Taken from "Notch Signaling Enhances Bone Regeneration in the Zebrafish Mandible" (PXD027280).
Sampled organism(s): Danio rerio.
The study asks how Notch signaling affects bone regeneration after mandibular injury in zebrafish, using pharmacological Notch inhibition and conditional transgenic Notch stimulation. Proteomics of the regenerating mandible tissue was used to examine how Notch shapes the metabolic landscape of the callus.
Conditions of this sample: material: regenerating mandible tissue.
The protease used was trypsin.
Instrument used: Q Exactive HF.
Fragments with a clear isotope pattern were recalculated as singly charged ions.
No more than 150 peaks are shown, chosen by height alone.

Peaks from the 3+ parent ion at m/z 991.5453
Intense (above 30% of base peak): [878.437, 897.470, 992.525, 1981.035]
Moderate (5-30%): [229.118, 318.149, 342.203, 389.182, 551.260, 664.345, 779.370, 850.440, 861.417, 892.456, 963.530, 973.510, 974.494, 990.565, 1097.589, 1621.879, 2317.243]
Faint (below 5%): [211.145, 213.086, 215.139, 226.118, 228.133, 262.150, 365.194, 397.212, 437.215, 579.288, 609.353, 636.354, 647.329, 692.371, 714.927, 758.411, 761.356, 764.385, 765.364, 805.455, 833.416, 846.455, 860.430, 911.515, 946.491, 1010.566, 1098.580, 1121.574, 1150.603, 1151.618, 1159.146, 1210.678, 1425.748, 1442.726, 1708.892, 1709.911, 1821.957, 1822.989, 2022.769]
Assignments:
229.118,b2
342.203,b3
846.455,y15-NH3^2
850.440,b8-H2O
897.470,y7
911.515,y16^2
1010.566,y8
1097.589,y9
1150.603,y21-NH3^2
1159.146,y21^2
1210.678,y10
1425.748,y12
1621.879,y14
1708.892,y15
2317.243,y21
Shortlist:
  LDILSNPDAIVLSPVSQLSIPINNHFR (90%)
Formula: C134H218N36O40
Matched intensity: 22%
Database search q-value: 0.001
Protein match: Inositol polyphosphate 5-phosphatase OCRL (ocrl, A0A0R4IPY6)
Protein positions: 43-69
Organism: Danio rerio